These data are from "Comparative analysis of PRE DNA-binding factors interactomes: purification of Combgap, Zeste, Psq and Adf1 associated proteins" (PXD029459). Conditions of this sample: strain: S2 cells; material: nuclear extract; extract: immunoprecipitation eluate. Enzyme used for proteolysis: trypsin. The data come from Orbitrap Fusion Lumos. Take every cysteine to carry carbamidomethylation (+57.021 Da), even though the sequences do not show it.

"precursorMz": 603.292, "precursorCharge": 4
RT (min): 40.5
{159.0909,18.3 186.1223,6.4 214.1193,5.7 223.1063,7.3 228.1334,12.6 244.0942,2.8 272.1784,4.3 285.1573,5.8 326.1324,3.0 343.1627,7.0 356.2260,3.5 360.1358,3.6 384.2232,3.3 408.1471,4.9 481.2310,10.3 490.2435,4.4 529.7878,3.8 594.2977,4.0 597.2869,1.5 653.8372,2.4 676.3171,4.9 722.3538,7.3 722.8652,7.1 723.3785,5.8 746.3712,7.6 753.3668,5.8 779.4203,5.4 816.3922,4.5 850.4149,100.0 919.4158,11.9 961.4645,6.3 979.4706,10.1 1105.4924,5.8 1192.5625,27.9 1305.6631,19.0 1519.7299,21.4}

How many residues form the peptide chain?
21 amino acid residues.

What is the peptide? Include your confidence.
VQGVYEDQWINVEPGTSSHHK
How sure: 99%

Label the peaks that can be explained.
753.37: y7; 850.41: y8; 979.47: y9; 1192.56: y11; 1305.66: y12; 746.37: y13++; 228.13: b2; 285.16: b3; 384.22: b4; 676.32: b6; 919.42: b8; 1105.49: b9; 490.24: y4-H2O; 961.46: y9-H2O; 481.23: y9-H2O++; 356.23: a4; 186.12: internal-NV-CO; 214.12: internal-NV; 244.09: internal-DQ; 343.16: internal-NVE; 159.09: Imm-W